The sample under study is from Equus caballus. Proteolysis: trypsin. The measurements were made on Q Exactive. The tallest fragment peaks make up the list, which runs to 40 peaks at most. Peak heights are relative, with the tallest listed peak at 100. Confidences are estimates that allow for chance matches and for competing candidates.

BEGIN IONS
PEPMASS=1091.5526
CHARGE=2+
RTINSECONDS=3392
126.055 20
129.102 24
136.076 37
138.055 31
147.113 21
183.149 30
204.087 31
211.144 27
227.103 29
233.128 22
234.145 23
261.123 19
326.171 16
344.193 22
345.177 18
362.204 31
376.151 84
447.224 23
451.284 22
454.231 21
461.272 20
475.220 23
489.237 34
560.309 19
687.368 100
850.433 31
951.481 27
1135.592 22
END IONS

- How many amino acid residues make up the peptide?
  Residues: 19.

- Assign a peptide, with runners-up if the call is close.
  LPYDVTTEQALTYPEVQSK
Assignment confidence: very strong

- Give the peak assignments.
  129.102	y1-H2O
136.076	immonium Y
147.113	y1
183.149	a2
211.144	b2
227.103	int(PE)
233.128	int(PY-CO)
234.145	y2
261.123	int(PY)
326.171	int(PEV)
344.193	y3-H2O
345.177	y3-NH3
362.204	y3
376.151	int(PYD)
454.231	int(PEVQ)
461.272	y4
475.220	int(PYDV)
489.237	b4
687.368	y6
850.433	y7
951.481	y8
1135.592	y10

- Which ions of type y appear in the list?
  y1, y2, y3, y4, y6, y7, y8 and y10.

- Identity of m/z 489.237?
  The ion b4 accounts for m/z 489.237: the first 4 residues (LPYD), charge 1+.